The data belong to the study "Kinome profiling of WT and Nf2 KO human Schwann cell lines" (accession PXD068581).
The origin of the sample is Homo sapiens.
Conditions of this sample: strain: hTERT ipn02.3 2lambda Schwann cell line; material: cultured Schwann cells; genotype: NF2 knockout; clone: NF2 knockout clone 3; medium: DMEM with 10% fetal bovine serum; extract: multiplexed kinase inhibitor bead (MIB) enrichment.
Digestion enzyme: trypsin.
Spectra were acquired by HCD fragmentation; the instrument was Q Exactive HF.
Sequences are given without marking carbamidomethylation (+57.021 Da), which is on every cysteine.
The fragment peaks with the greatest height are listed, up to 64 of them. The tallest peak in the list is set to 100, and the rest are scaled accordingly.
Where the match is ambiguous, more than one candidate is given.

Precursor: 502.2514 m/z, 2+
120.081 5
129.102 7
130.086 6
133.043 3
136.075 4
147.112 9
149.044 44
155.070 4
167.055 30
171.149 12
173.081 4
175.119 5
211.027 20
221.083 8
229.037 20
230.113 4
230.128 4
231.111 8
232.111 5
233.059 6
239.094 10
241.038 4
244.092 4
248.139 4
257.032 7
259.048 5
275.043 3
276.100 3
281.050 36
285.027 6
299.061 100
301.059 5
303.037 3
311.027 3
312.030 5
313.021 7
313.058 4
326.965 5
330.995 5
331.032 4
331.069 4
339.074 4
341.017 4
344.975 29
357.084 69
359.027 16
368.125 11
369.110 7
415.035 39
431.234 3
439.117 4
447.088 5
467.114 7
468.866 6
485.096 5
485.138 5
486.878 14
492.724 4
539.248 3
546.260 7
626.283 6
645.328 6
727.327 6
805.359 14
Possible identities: {"VVCVDQQR": "80%"}
Neutral mass: 1002.488 Da
Ions assigned:
120.081 5 ?
129.102 7 ?
130.086 6 ?
133.043 3 C(cam) immonium
136.075 4 ?
147.112 9 ?
149.044 44 ?
155.070 4 ?
167.055 30 ?
171.149 12 a2+
173.081 4 ?
175.119 5 y1+
211.027 20 ?
221.083 8 ?
229.037 20 ?
230.113 4 ?
230.128 4 ?
231.111 8 ?
232.111 5 ?
233.059 6 ?
239.094 10 ?
241.038 4 ?
244.092 4 ?
248.139 4 ?
257.032 7 ?
259.048 5 ?
275.043 3 ?
276.100 3 ?
281.050 36 ?
285.027 6 ?
299.061 100 ?
301.059 5 ?
303.037 3 ?
311.027 3 ?
312.030 5 ?
313.021 7 ?
313.058 4 ?
326.965 5 ?
330.995 5 ?
331.032 4 ?
331.069 4 ?
339.074 4 ?
341.017 4 ?
344.975 29 ?
357.084 69 ?
359.027 16 ?
368.125 11 ?
369.110 7 ?
415.035 39 ?
431.234 3 y3+
439.117 4 ?
447.088 5 ?
467.114 7 ?
468.866 6 ?
485.096 5 ?
485.138 5 ?
486.878 14 ?
492.724 4 ?
539.248 3 ?
546.260 7 y4+
626.283 6 ?
645.328 6 y5+
727.327 6 ?
805.359 14 y6+